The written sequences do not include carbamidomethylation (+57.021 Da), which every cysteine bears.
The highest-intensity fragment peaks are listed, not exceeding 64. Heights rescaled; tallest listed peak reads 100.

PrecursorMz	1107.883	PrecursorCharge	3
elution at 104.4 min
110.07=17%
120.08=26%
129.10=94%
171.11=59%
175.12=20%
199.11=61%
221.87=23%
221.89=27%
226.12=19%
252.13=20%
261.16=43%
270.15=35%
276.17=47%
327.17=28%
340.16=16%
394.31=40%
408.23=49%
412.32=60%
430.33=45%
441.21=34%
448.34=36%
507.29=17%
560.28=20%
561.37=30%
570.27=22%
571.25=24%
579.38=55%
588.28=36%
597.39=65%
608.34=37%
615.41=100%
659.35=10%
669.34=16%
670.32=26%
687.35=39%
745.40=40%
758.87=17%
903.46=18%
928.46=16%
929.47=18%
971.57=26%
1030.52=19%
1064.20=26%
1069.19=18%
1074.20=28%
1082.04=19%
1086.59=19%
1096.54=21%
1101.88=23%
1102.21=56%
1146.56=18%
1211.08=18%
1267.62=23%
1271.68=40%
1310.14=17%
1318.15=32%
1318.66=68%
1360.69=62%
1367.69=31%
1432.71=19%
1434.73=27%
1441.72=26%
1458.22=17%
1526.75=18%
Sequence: TPAGNFVTLEEGKGDLEEYGQDLLHTVFKN (99%)
Matched intensity: 61%
Bond coverage: 21 of 29
Protein's organism: Homo sapiens
Measured neutral mass: 3320.627 Da
Residues whose order the peaks leave open: G12-D15, L16-E18, G20-Q21, K29-N30
Labelled peaks:
y2	261.16
y3	408.23
y4	507.29
y5	608.34
y6	745.40
y8	971.57
y9	1086.59
y11	1271.68
y12	1434.73
y15²⁺	903.46
y19²⁺	1082.04
y20²⁺	1146.56
y21²⁺	1211.08
y22²⁺	1267.62
y23²⁺	1318.15
y24²⁺	1367.69
y27²⁺	1526.75
y29³⁺	1074.20
b2	199.11
b3	270.15
b4	327.17
b5	441.21
b6	588.28
b7	687.35
b10	1030.52
b15²⁺	758.87
y25-NH3²⁺	1432.71
b3-H2O	252.13
b6-H2O	570.27
b6-NH3	571.25
b7-H2O	669.34
b7-NH3	670.32
a2	171.11
a6	560.28
a7	659.35
precursor-H2O³⁺	1101.88
precursor-NH3³⁺	1102.21
int. PAG	226.12
int. FK	276.17
int. PAGN	340.16
imm H	110.07
imm F	120.08
y23²⁺ M+1	1318.66

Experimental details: The biological material was derived from Homo sapiens. Conditions of this sample: material: bladder tissue; method: LC-MS/MS, Q Exactive HF. Note that fragmentation was by HCD.